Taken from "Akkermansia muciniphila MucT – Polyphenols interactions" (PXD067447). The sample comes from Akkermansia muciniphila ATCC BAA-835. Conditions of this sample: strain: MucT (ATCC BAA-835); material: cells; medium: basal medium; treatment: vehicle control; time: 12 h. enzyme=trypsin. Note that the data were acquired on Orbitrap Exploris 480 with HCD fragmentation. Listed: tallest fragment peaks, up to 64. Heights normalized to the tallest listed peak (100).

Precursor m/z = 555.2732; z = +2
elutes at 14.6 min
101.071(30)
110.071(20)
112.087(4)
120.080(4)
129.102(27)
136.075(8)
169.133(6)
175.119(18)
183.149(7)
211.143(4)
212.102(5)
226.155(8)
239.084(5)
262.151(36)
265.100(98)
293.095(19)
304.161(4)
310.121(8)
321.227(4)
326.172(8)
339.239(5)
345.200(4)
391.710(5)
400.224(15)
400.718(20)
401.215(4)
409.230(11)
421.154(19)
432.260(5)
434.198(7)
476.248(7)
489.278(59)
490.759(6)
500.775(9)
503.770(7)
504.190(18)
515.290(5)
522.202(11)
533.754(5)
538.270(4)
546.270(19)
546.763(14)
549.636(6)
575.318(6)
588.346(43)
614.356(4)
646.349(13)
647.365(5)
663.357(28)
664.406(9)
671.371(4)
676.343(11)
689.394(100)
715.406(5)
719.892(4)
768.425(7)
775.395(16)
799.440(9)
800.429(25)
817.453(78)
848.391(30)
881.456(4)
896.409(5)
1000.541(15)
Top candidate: GRFSIDGDSR
Reliability: 0.90
Theoretical neutral mass: 1108.5261 Da; Share of listed intensity explained: 15%; Bond coverage: 4 of 9; From protein: Aldose 1-epimerase (Amuc_1309, B2URP8); Residues: 74-83; Organism: Akkermansia muciniphila; Order taken from the database: G1-R2, F3-D6, G7-D8
Annotation:
101.071(30) = ?
110.071(20) = ?
112.087(4) = immonium R-17
120.080(4) = immonium F
129.102(27) = ?
136.075(8) = ?
169.133(6) = ?
175.119(18) = y1
183.149(7) = ?
211.143(4) = ?
212.102(5) = ?
226.155(8) = ?
239.084(5) = ?
262.151(36) = y2
265.100(98) = ?
293.095(19) = ?
304.161(4) = ?
310.121(8) = ?
321.227(4) = ?
326.172(8) = ?
339.239(5) = ?
345.200(4) = ?
391.710(5) = ?
400.224(15) = ?
400.718(20) = ?
401.215(4) = ?
409.230(11) = ?
421.154(19) = ?
432.260(5) = ?
434.198(7) = y4
476.248(7) = ?
489.278(59) = ?
490.759(6) = ?
500.775(9) = ?
503.770(7) = ?
504.190(18) = ?
515.290(5) = ?
522.202(11) = ?
533.754(5) = ?
538.270(4) = ?
546.270(19) = prec-18^2
546.763(14) = prec-17^2
549.636(6) = ?
575.318(6) = ?
588.346(43) = ?
614.356(4) = ?
646.349(13) = ?
647.365(5) = ?
663.357(28) = ?
664.406(9) = ?
671.371(4) = ?
676.343(11) = b6
689.394(100) = ?
715.406(5) = ?
719.892(4) = ?
768.425(7) = ?
775.395(16) = ?
799.440(9) = ?
800.429(25) = ?
817.453(78) = ?
848.391(30) = b8
881.456(4) = ?
896.409(5) = y8
1000.541(15) = ?